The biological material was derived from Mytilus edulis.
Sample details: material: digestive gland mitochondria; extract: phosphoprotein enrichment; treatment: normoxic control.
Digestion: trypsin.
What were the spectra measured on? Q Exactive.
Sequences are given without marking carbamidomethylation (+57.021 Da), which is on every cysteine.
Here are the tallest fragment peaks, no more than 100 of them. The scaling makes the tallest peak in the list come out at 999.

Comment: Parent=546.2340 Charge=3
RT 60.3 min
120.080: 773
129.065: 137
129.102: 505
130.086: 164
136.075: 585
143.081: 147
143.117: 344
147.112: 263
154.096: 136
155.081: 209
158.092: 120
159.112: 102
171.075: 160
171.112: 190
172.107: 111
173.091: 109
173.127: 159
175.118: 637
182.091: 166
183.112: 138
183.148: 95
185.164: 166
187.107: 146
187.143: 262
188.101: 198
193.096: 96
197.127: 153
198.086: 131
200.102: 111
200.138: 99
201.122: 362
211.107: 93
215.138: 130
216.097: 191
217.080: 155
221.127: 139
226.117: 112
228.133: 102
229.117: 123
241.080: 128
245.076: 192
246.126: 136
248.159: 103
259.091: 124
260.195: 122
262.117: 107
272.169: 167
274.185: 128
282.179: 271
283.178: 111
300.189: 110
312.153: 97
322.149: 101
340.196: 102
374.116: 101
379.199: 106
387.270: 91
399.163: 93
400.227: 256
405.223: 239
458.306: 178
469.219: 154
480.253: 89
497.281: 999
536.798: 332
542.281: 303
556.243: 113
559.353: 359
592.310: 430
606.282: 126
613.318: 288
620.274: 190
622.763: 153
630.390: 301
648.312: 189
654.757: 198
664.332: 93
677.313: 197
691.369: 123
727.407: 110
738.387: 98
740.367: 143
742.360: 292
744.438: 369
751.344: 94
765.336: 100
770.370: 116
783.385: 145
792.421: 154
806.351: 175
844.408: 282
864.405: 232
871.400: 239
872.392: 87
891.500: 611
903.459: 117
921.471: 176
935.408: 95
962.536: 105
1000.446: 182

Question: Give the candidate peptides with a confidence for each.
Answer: NTLDEEEEAHFM(ox)R, 99%

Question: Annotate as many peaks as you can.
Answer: [(175.118, "y1"), (322.149, "y2"), (469.219, "y3"), (606.282, "y4"), (677.313, "y5"), (806.351, "y6"), (935.408, "y7"), (654.757, "y10(2+)"), (216.097, "b2"), (158.092, "y1-17"), (405.223, "y3-64"), (542.281, "y4-64"), (613.318, "y5-64"), (742.360, "y6-64"), (871.400, "y7-64"), (1000.446, "y8-64"), (198.086, "b2-18"), (312.153, "b3-17"), (188.101, "a2"), (120.080, "Imm-F")]
Likely also present: VSLVYGQM(ox)NEPPGAR/3 at m/z 545.27, with b2 187.107, b3 300.189, y4 400.227, y5 497.281, y7 740.367